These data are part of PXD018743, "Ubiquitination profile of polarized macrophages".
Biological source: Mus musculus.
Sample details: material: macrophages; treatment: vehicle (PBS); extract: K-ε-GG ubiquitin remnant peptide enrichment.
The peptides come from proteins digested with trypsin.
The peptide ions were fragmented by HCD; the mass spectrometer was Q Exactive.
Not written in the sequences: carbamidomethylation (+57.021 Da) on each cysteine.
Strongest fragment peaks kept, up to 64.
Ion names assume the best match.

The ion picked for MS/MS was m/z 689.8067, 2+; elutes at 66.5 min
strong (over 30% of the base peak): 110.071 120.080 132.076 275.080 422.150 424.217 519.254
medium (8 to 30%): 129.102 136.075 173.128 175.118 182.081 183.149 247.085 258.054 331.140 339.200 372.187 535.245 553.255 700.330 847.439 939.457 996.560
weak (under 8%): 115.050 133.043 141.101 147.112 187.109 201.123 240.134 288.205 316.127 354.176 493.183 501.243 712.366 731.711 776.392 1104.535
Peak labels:
| m/z | ion |
|---|---|
| 182.081 | y1 +Y |
| 424.217 | y2 +K[GG] |
| 553.255 | y3 +E |
| 700.330 | y4 +F |
| 1104.535 | y8 |
| 275.080 | b2 +NC |
| 422.150 | b3 +F |
| 493.183 | b4 +A |
| 535.245 | y3-H2O |
| 939.457 | y7-H2O |
| 258.054 | b2-NH3 |
| 247.085 | a2 |
| 187.109 | internal SV |
| 354.176 | internal EK[GG]-H2O |
| 372.187 | internal EK[GG] |
| 501.243 | internal FEK[GG]-H2O |
| 519.254 | internal FEK[GG] |
| 120.080 | imm F |
| 133.043 | imm C(cam) |
| 136.075 | imm Y |
Peptide matches: {"NCFASVFEK[GG]Y": 0.99}
Modified residues: a diglycine remnant of ubiquitin on K9
Calculated monoisotopic mass: 1377.6023 Da
Precursor error: -2.5 ppm
Neutral mass: 1377.599 Da
Order taken from the database: N1-C2, S5-V6